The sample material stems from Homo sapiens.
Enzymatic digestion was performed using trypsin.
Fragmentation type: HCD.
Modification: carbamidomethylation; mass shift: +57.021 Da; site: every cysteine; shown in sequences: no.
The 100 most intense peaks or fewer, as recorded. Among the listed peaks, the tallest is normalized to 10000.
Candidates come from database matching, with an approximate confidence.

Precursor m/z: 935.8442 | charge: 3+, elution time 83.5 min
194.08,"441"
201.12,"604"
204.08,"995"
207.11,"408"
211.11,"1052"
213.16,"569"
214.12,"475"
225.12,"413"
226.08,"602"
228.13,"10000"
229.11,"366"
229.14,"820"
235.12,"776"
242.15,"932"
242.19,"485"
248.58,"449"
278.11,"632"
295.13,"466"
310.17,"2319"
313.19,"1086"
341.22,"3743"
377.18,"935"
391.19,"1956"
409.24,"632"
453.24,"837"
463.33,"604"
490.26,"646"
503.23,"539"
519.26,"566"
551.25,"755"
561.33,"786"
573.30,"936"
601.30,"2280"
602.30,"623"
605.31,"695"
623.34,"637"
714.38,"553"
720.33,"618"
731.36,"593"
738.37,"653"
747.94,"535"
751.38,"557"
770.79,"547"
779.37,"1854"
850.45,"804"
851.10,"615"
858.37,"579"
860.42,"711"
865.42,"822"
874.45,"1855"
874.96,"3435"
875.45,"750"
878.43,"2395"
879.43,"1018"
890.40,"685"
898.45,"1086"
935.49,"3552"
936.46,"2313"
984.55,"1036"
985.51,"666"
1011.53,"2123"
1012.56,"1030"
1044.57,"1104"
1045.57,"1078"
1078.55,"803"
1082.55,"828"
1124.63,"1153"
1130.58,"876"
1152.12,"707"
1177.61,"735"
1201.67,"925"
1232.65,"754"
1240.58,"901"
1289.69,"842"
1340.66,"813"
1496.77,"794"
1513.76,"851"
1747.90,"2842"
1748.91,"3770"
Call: VQLYNVVLQPHQNFLLFGADVVYK as its M+1 isotope, probability 90%
Formula: C134H202N32O34
Intensity explained: 48%
Bond coverage: 11 of 23
Protein: Bactericidal permeability-increasing protein (BPI, P17213)
Precursor neutral mass: 2804.511 Da (M+1 peak)
Order taken from the database: V1-Q2, Y4-V6, V7-Q9, P10-F14, G18-A19, D20-V21, Y23-K24
Peak assignments: 310.17 is y2 | 409.24 is y3 | 623.34 is y5 | 751.38 is y7 | 898.45 is y8 | 1011.53 is y9 | 1124.63 is y10 | 1747.90 is y15 | 874.45 is y15 2+ | 1044.57 is y18 2+ | 1232.65 is y21 2+ | 228.13 is b2 | 341.22 is b3 | 605.31 is y5-H2O | 1496.77 is y13-NH3 | 211.11 is b2-NH3 | 601.30 is b5-NH3 | 313.19 is NVV internal | 377.18 is YNV internal | 391.19 is LYN internal | 490.26 is LYNV internal | 519.26 is QLYN internal | 229.14 is b2 M+1 | 602.30 is b5-NH3 M+1 | 1748.91 is y15 M+1